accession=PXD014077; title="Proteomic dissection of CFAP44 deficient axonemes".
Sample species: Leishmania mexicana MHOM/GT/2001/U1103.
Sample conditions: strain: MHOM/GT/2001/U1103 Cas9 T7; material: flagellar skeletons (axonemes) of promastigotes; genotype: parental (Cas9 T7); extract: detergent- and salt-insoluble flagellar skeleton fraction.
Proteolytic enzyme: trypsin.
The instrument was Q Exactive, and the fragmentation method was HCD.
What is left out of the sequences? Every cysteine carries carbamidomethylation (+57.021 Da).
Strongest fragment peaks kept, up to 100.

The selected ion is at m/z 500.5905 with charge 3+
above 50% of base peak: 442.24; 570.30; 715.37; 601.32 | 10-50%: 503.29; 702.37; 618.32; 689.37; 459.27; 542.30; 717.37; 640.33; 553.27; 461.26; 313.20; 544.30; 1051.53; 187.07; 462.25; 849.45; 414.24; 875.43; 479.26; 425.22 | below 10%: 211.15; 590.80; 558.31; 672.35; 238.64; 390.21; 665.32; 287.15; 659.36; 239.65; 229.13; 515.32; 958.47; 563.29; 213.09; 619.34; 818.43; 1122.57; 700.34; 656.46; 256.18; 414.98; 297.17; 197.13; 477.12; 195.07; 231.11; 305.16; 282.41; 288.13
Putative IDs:
* RVGEQFTGM[Oxidation]FRR (99%)
Error: +2.2 ppm
Explained intensity: 46%
Precursor neutral mass: 1498.750 Da
Peak labels: 239.65 [y_3^2+], 256.18 [b_2], 313.20 [b_3], 414.24 [a_4], 425.22 [b_4-NH3], 442.24 [b_4], 461.26 [y_3-NH3], 479.26 [prec-CH4SO^3+], 542.30 [a_5], 553.27 [b_5-NH3], 570.30 [b_5], 665.32 [y_5-NH3], 689.37 [a_6], 700.34 [b_6-NH3], 717.37 [b_6], 818.43 [b_7], 875.43 [b_8], 958.47 [b_9-CH4SO]